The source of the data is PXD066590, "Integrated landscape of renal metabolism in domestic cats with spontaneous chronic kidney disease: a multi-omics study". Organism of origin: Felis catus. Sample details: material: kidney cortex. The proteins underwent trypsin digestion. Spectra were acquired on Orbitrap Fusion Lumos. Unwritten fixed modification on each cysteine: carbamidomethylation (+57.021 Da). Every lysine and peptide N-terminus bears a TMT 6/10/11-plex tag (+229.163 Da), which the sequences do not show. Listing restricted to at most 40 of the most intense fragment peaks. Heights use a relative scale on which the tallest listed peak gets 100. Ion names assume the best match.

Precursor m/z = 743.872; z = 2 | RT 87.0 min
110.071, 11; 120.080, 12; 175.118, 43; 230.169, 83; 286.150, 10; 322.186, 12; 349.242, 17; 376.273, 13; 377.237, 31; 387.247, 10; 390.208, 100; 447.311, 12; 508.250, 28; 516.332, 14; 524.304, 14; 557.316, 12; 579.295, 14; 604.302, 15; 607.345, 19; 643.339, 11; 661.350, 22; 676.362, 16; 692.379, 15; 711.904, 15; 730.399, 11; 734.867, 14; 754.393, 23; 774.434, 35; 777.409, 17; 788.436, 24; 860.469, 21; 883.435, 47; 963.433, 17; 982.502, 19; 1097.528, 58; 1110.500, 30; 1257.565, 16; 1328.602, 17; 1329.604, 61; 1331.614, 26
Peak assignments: 175.118 is y1 +R | 390.208 is y3 +SQ | 604.302 is y5 +VD | 963.433 is y8 +TEE | 1110.500 is y9 +F | 377.237 is b1 +F | 524.304 is b2 +F | 754.393 is b4 +TE | 883.435 is b5 +E | 982.502 is b6 +V | 1097.528 is b7 +D | 286.150 is y2-NH3 | 607.345 is b3-H2O | 349.242 is a1 | 734.867 is parent-H2O 2+ | 120.080 is immonium F | 230.169 is cleaved tag
Call: FFTEEVDSQR - 99%
Formula: C63[13C]4H100N15[15N]O22; Neutral mass: 1485.729 Da